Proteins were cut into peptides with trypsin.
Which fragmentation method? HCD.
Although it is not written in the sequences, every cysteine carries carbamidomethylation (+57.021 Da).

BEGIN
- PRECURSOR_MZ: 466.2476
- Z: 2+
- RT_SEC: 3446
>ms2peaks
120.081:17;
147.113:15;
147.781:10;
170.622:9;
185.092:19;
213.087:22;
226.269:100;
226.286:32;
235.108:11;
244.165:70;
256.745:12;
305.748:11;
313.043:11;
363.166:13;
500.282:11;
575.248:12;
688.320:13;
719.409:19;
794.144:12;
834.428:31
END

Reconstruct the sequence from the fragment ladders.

Converting the precursor at m/z 466.2476 (2+) to neutral mass gives 930.481 Da.

From the C-terminus, the y series, with water plus one proton (19.018) as its origin:
y1 147.113: +128.095 = K
y2 244.165: +97.052 = P
y(n) 719.409: +475.244 = a gap that this step does not resolve
y(n) 834.428: +115.019 = D
What is left from the last y ion to MH+: 97.06 = P

With a proton (1.007) as the starting point, the b ladder from the N-terminus reads:
b2 213.087: +212.080 = a mass that would fit D + P
b(n) 575.248: +362.161 = a gap that this step does not resolve
Step from the final b ion to the whole peptide (MH+ - H2O): 338.23 = a gap that this step does not resolve

Between the cleavages of b 575.248 and y 244.165, by the precursor mass: 113.08 = L/I

Putting the steps together: PD<362.161>LPK. This is not a full sequence. Each L may be isoleucine.

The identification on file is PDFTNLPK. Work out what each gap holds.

- FTN: calculated 362.159, observed 362.161
The peptide's calculated mass is 930.481 Da.

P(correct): 99%
What each peak is:
* 120.081 = Imm-F
* 147.113 = y1
* 185.092 = a2
* 213.087 = b2
* 244.165 = y2
* 363.166 = internal-FTN
* 575.248 = b5
* 719.409 = y6
* 834.428 = y7